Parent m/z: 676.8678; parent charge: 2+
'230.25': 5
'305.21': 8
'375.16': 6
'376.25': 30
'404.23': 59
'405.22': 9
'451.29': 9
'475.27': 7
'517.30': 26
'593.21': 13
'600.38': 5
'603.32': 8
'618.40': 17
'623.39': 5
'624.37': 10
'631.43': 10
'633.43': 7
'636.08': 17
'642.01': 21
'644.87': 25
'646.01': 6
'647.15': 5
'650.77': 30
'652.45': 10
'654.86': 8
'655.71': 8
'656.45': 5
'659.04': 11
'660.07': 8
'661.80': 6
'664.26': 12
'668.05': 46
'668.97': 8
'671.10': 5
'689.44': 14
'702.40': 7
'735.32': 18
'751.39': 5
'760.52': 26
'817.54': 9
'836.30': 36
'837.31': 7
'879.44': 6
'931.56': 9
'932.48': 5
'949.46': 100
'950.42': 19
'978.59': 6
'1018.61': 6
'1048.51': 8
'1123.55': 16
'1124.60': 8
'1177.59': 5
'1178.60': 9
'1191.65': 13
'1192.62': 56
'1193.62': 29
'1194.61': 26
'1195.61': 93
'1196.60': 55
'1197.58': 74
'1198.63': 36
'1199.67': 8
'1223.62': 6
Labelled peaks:
593.21: y_5
664.26: y_6 +A
735.32: y_7 +A
836.30: y_8 +T
949.46: y_9 +L
475.27: y_9^2
404.23: b_1 +[TMTpro]-V
517.30: b_2 +L
618.40: b_3 +T
689.44: b_4 +A
760.52: b_5 +A
817.54: b_6 +G
931.56: b_7 +N
1018.61: b_8 +S
1178.60: b_9 +C[Carbamidomethyl]
600.38: b_3-H2O
376.25: a_1
668.05: prec-H2O^2
405.22: b_1+i
837.31: y_8+i
950.42: y_9+i
Leading candidate: [TMTpro]-VLTAAGNSC[Carbamidomethyl]R, 99%
Modifications: a TMTpro tag on the N-terminus and carbamidomethylation on C9
Calculated mass: 1351.7203 Da
Explained intensity: 41%
Bond coverage: 9 of 9
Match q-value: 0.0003
Source protein: THO complex subunit 6 (THOC6, Q86W42)
Location: 316-325
Species: Homo sapiens
Observed mass: 1351.721 Da
Order not shown by the fragments: none

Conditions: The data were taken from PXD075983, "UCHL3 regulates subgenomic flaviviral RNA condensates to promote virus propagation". Sample source (organism): Homo sapiens. Experimental condition: strain: HEK293; material: streptavidin pulldown of cell lysate; extract: biotinylated proteins (BASU proximity labelling, streptavidin enrichment); mixed conditions: ZIKV sfRNA-BoxB or control RNA motif, Zika virus or mock infection. Protein digestion was performed with trypsin. Instrument: Q Exactive HF (fragmentation by CID). The fragment scans are low resolution (about ±0.5 m/z).